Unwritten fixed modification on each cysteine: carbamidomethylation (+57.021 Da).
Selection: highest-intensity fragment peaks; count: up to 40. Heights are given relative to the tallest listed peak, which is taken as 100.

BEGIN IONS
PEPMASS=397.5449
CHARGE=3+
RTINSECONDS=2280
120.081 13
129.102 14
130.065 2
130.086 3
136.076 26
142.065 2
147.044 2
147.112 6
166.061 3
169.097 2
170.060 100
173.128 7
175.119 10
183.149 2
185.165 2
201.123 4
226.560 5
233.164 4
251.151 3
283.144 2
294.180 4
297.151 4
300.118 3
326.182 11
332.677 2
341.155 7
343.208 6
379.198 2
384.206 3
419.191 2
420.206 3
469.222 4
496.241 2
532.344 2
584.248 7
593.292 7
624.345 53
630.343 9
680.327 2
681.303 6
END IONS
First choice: YFIHPISGEK (prob. 90%)
Modifications: none; Chemical formula: C57H83N13O15; Share of listed intensity explained: 23%; From protein: CRISPR-associated protein, Cmr2 family (Ferpe_1536, H9UDL1); Residues: 77-86; Measured neutral mass: 1189.613 Da
Peaks accounted for:
ion	m/z
imm F	120.08
y1-H2O	129.10
y1-NH3	130.09
imm Y	136.08
y1	147.11
a2	283.14
y7++	384.21
y4	420.21
y6	630.34

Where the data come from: The material is from Fervidobacterium pennivorans DSM 9078. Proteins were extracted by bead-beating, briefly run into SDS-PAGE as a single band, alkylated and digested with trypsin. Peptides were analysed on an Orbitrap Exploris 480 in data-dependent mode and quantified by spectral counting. Sample details: strain: DSM 9078; genome: CP003260. Enzyme used for proteolysis: trypsin. Which instrument? Orbitrap Exploris 480.